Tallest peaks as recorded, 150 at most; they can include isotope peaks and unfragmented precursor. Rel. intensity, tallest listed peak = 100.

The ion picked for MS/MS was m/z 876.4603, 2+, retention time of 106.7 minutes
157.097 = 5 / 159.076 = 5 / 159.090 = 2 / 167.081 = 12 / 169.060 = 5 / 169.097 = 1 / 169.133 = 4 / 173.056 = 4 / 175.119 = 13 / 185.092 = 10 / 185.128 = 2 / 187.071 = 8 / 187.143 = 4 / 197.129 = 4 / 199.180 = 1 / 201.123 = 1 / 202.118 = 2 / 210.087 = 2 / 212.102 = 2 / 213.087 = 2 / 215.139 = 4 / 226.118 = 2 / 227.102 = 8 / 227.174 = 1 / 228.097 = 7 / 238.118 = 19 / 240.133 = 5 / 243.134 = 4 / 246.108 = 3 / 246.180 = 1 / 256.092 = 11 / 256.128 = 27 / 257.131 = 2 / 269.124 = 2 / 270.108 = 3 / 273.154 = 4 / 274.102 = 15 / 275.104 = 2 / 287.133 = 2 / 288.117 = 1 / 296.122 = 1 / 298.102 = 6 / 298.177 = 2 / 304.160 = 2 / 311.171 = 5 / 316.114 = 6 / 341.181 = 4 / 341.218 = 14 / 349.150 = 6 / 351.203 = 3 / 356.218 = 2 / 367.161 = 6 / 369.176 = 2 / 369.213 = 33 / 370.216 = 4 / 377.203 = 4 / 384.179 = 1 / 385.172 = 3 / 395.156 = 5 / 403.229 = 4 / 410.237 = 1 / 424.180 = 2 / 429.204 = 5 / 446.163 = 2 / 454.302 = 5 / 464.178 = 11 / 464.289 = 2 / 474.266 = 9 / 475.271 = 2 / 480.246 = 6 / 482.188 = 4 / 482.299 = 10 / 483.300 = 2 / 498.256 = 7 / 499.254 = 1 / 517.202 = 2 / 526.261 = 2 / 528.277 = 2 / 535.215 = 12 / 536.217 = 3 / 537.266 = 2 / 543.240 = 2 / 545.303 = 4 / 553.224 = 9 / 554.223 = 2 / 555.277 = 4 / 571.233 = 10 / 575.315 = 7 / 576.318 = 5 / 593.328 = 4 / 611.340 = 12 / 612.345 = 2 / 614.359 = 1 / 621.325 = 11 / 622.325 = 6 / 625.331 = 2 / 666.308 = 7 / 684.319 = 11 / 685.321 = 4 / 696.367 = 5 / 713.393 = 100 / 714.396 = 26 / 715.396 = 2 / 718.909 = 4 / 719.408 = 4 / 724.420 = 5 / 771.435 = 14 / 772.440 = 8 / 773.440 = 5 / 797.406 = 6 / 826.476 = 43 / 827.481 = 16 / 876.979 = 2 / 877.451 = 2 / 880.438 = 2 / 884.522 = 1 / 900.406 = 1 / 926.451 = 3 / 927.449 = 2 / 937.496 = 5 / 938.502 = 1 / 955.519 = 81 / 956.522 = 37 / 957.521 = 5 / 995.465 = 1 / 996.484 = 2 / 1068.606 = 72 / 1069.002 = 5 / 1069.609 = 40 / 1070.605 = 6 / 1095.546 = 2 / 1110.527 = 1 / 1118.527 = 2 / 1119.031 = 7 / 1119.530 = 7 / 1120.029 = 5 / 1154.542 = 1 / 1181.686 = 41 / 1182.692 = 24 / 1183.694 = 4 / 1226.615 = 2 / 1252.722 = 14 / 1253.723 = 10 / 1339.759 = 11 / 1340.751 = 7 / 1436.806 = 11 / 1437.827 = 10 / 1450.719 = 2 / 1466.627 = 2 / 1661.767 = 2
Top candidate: EGEPSALIELPAAAVER
Probability: 0.99
Mods: none
Formula: C76H126N20O27
Bonds covered: 14 of 16
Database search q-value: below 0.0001
Protein match: Elongation factor G (SPO3533, Q5LMN0)
Protein's organism: Ruegeria pomeroyi
Measured neutral mass: 1750.906 Da
Residues the ladder does not order: E1-G2, P11-A12
Peak annotations:
175.12,y1
304.16,y2
403.23,y3
474.27,y4
545.30,y5
713.39,y7
826.48,y8
955.52,y9
1068.61,y10
1181.69,y11
1252.72,y12
1339.76,y13
1436.81,y14
718.91,y14^2
187.07,b2
316.11,b3
571.23,b6
684.32,b7
797.41,b8
926.45,b9
287.13,y2-17
528.28,y5-17
696.37,y7-17
169.06,b2-18
298.10,b3-18
395.16,b4-18
482.19,b5-18
553.22,b6-18
666.31,b7-18
159.08,a2
288.12,a3
543.24,a6
157.10,PS-28 internal
167.08,PS-18 internal
169.10,PA internal
185.09,PS internal
185.13,AL internal
199.18,LI-28 internal
215.14,IE-28 internal
227.10,EP internal
227.17,LI internal
238.12,PSA-18 internal
240.13,PAA internal
243.13,IE internal
256.13,PSA internal
311.17,PAAA internal
356.22,LIE internal
369.21,PSAL internal
385.17,EPSA internal
410.24,PAAAV internal
482.30,PSALI internal
611.34,PSALIE internal
257.13,PSA internal isotope
370.22,PSAL internal isotope
475.27,y4 isotope
483.30,PSALI internal isotope
554.22,b6-18 isotope
612.35,PSALIE internal isotope
685.32,b7 isotope
714.40,y7 isotope
715.40,y7 2nd isotope
719.41,y14^2 isotope
827.48,y8 isotope
927.45,b9 isotope
956.52,y9 isotope
957.52,y9 2nd isotope
1069.61,y10 isotope
1070.61,y10 2nd isotope
1182.69,y11 isotope
1183.69,y11 2nd isotope
1253.72,y12 isotope
1340.75,y13 isotope

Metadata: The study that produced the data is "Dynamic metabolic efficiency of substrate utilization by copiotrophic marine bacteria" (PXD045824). The study's record names Alteromonas macleodii and Ruegeria pomeroyi DSS-3. The sample: strain: DSS-3; material: cells; medium: acetate. Enzyme: trypsin. Acquired on Orbitrap Fusion.